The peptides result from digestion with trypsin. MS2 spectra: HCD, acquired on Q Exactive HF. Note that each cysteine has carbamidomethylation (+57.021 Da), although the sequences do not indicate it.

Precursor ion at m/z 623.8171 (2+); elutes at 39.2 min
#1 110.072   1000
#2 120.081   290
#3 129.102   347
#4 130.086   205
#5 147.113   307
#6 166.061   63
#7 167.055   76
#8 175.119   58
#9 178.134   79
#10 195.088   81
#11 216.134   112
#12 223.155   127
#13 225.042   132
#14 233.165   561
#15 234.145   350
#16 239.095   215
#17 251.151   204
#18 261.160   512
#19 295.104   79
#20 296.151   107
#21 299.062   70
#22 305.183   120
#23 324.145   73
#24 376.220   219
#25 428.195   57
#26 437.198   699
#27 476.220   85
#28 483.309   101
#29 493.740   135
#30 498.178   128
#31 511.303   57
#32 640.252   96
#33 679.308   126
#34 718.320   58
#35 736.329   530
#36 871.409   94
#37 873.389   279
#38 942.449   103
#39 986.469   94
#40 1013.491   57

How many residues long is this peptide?
It has 12 residues.

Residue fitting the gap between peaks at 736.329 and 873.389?
They sit 137.060 apart, and that matches histidine (H) (residue mass 137.059).

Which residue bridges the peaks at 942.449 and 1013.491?
Between the peaks lies a gap of 71.042, matching alanine (A), for which the residue mass is 71.037.

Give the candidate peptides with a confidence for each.
1. LFLHGGMDAASK (99%)

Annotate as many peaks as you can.
  110.072 imm H
  437.198 y9++
  233.165 a2
  736.329 y8
  261.160 b2
  234.145 y2
  129.102 y1-H2O
  147.113 y1
  120.081 imm F
  873.389 y9
  376.220 y4
  130.086 y1-NH3
  251.151 int LH
  493.740 y10++
  223.155 int LH-CO
  679.308 y7
  305.183 y3
  216.134 y2-H2O
  942.449 b9
  483.309 a4
  986.469 y10
  871.409 b8
  195.088 int HG
  718.320 y8-H2O
  428.195 y9-H2O++
  511.303 b4
  1013.491 b10

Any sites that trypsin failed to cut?
Count: 0.

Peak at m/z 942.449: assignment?
The peak at m/z 942.449 is b9: the first 9 residues (LFLHGGMDA), charge 1+.

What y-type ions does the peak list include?
y1, y2, y3, y4, y7, y8, y9 and y10.

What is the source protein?
Dynein alpha chain, flagellar outer arm (ODA11, Q39610), residues 865 to 876 (shared; other genes: 1).